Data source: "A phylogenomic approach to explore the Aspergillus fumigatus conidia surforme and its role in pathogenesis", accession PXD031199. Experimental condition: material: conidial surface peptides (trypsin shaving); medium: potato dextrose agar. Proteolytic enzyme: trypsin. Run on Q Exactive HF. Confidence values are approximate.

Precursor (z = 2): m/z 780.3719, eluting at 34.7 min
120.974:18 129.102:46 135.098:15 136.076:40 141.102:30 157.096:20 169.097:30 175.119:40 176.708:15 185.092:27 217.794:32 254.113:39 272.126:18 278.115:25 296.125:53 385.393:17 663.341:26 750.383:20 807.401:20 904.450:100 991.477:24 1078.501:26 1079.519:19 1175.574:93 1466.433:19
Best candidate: ESPAPSSPGSPYVER
Match confidence: confident, 99%
Mods: none
Formula: C67H102N18O25
Calculated mass: 1558.7264 Da
Matched intensity: 75%
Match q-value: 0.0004
Peak labels: {"y8": 904.450, "y11": 1175.574, "b3-18": 296.125, "Y immonium": 136.076, "y1": 175.119, "int(PSS-18)": 254.113, "int(PA)": 169.097, "int(PA-28)": 141.102, "int(SP)": 185.092, "y5": 663.341, "y10": 1078.501, "y9": 991.477, "y6": 750.383, "int(SP-28)": 157.096, "y7": 807.401, "int(PSS)": 272.126}